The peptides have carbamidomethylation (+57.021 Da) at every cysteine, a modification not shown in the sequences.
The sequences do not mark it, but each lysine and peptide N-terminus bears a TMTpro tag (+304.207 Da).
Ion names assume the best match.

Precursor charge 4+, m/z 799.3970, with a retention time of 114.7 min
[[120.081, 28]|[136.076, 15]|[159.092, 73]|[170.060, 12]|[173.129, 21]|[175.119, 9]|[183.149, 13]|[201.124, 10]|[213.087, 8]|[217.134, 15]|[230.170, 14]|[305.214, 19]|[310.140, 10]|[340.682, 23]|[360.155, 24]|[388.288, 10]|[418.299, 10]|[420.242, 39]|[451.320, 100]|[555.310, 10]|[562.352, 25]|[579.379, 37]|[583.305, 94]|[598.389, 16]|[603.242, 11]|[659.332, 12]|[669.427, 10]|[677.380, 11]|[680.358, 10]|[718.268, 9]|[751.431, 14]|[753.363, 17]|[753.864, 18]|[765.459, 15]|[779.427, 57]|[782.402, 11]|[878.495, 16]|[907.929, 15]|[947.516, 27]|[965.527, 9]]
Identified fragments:
  175.12 y1
  418.30 b1
  120.08 imm. F
  305.21 tag ion
Peptide call: LDNLHSCFCALQALIDSCASPASLAR, 0.60 / something unlisted, 0.40
Neutral mass: 3193.559 Da

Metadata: Organism: Rattus norvegicus. Sample conditions: strain: Wistar (RjHan:WI), male; material: liver; fraction: 2. Protein cleavage by trypsin. Fragment spectra were generated by HCD and measured on Q Exactive HF.